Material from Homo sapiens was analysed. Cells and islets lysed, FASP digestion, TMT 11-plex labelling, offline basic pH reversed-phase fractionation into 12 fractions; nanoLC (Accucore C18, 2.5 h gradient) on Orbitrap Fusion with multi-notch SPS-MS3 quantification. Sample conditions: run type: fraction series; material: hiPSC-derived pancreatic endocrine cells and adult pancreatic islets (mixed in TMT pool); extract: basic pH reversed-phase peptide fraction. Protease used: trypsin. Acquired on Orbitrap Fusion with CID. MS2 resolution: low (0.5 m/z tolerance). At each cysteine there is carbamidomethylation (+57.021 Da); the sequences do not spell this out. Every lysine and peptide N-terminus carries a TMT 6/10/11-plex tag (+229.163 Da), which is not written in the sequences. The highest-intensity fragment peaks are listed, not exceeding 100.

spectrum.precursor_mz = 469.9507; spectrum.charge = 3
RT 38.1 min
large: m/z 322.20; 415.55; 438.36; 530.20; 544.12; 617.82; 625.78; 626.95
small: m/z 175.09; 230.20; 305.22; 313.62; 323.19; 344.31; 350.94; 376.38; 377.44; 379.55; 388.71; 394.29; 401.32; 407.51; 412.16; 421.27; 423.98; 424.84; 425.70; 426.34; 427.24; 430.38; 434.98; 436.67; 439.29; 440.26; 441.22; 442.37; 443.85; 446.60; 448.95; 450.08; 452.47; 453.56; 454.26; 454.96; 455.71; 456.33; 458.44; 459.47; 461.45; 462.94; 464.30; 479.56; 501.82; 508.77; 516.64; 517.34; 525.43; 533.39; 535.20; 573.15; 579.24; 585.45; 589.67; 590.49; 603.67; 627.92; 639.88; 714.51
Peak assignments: y1 +R at 175.09; y2 +F at 322.20; y4 +QE at 579.24; b3^2 +LKE at 415.55; b4^2 +Q at 479.56; b5^2 +E at 544.12; b6^2 +F at 617.82; y2-NH3 at 305.22
Candidate: LKEQEFR
How sure: 95%
Mods: only the fixed ones | Theoretical neutral mass: 1406.8287 Da | Mass error: +1.1 ppm | Cleavages seen: 4 of 6 | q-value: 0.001 | Protein match: Golgin subfamily A member 4 (GOLGA4, Q13439) | Protein positions: 2124-2130 | Residues the ladder does not order: L1-E3